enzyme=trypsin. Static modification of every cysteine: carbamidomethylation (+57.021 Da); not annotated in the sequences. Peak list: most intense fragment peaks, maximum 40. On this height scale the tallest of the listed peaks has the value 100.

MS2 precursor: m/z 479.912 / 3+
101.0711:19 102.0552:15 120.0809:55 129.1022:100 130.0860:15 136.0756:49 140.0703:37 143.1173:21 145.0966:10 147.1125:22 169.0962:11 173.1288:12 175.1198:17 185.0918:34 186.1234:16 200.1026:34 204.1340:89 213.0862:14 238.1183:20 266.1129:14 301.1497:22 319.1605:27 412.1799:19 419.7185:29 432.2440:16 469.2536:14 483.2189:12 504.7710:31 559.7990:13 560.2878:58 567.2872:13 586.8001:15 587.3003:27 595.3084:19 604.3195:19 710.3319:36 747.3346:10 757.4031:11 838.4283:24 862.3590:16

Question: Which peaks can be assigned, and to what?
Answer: 147.1125: y1 +K, 204.1340: y2 +G, 319.1605: y3 +D, 432.2440: y4 +L, 595.3084: y5 +Y, 710.3319: y6 +D, 838.4283: y7 +K, 419.7185: y7++, 469.2536: y8++ +V, 504.7710: y9++ +A, 604.3195: y11++ +AQ, 560.2878: b10++, 129.1022: y1-H2O, 130.0860: y1-NH3, 186.1234: y2-H2O, 301.1497: y3-H2O, 559.7990: y10-H2O++, 213.0862: b2-H2O, 412.1799: b4-H2O, 483.2189: b5-H2O, 102.0552: a1, 200.1026: int. AQ, 101.0711: immonium Q, 136.0756: immonium Y

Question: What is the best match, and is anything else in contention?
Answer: ETAQAVKDYLDGK
Match confidence: 99%